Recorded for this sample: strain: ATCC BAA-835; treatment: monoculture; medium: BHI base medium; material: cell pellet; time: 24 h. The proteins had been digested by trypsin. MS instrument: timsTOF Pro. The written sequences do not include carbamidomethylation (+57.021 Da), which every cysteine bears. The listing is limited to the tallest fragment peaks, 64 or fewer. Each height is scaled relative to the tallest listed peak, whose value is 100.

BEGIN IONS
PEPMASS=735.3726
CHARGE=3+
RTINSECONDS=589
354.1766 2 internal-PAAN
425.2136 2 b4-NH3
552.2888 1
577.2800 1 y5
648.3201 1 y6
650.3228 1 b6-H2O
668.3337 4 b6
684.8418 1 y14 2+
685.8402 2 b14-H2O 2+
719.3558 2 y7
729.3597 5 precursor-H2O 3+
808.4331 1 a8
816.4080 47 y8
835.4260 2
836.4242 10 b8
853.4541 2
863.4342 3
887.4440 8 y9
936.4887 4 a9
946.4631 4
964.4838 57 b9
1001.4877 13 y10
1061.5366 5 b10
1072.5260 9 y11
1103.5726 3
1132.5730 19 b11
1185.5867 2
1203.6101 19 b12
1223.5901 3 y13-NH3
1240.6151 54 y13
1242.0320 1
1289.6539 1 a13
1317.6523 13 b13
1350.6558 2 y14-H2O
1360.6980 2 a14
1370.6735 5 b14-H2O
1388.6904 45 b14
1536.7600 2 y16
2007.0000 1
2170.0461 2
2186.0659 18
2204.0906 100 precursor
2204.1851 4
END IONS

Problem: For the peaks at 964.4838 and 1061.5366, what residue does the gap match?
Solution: The distance between the peaks is 97.0528, which fits the residue mass of proline (P), 97.0528.

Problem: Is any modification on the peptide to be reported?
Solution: No, none.

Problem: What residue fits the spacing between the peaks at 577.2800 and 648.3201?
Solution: The spacing comes out at 71.0401. That corresponds to alanine (A), residue mass 71.0371.

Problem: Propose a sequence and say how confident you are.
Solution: TPSRPEPAQPAANAPAADTVDK
Conf.: 90%